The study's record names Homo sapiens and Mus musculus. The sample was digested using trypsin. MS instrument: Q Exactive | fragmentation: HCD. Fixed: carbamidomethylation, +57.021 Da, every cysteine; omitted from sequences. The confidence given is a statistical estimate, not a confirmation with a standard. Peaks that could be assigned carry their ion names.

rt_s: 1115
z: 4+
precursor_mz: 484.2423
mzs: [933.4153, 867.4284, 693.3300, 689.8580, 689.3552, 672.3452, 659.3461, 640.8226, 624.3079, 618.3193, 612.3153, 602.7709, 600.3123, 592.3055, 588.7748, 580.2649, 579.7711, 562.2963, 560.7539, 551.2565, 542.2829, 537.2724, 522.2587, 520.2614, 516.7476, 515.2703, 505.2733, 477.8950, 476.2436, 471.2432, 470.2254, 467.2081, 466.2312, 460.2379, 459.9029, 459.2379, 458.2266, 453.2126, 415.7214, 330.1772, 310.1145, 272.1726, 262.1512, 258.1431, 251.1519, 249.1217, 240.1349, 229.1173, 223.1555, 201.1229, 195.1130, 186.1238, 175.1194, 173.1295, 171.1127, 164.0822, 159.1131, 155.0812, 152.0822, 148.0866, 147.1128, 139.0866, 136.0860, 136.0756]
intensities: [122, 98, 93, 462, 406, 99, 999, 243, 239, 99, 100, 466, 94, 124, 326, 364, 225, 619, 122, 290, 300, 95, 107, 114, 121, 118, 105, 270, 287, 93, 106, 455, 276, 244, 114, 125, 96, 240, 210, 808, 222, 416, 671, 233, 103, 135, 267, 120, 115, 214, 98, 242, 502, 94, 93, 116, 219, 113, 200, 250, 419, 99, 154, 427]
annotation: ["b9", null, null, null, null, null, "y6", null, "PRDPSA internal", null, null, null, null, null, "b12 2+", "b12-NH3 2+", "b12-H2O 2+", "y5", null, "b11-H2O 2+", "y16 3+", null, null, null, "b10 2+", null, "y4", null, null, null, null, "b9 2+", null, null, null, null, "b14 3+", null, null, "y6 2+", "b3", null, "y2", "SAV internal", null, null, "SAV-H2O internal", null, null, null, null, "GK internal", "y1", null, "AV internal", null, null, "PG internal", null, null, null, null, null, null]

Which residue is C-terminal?
That is arginine (R).

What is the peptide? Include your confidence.
DGHPRDPSAVSGVPGKDSR
Match probability: 99%

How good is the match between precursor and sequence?
With a calculated m/z of 484.2423, the error comes to -0.1 ppm.

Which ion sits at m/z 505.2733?
m/z 505.2733 is identified as y4, representing the last 4 residues (KDSR), charge 1+.